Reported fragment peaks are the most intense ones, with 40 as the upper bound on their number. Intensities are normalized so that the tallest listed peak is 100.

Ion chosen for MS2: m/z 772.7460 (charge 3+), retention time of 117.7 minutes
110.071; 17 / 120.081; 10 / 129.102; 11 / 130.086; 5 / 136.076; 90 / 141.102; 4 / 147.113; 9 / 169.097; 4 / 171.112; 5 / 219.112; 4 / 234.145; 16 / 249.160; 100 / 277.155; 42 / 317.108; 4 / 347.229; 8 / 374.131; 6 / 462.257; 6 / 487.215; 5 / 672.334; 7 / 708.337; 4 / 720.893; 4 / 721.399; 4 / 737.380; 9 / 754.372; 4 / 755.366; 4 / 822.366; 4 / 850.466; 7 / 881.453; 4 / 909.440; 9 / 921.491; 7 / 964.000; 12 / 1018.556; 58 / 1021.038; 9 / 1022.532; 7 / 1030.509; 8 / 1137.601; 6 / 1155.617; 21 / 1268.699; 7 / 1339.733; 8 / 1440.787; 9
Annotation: y1 = 147.113 | y2 = 234.145 | y3 = 347.229 | y4 = 462.257 | y6 = 737.380 | y7 = 850.466 | y9 = 1018.556 | y10 = 1155.617 | y11 = 1268.699 | y12 = 1339.733 | y13 = 1440.787 | y13²⁺ = 720.893 | y18²⁺ = 964.000 | b2 = 277.155 | y1-H2O = 129.102 | y1-NH3 = 130.086 | y10-H2O = 1137.601 | a2 = 249.160 | int(PA-CO) = 141.102 | int(PA) = 169.097 | int(LG) = 171.112 | int(SN(deam)N) = 317.108 | int(GSN(deam)N) = 374.131 | int(PALFQN(deam)) = 672.334 | Imm-H = 110.071 | Imm-F = 120.081 | Imm-Y = 136.076 | y13²⁺ 13C = 721.399
Possible identities:
- LYLGSN(deam)NLTALHPALFQN(deam)LSK: 50%
- LYLGSNN(deam)LTALHPALFQN(deam)LSK: 45%
The peaks do not settle the modification site.
Protein match: Carboxypeptidase N subunit 2 (CPN2, P22792)
Residues: 342-362
Measured neutral mass: 2315.216 Da

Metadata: Organism of origin: Homo sapiens. Conditions of this sample: material: urine; method: Orbitrap Exploris 480, FAIMS 3 compensation voltages, 180 min gradient. The digesting enzyme was trypsin. Fragmentation method: HCD.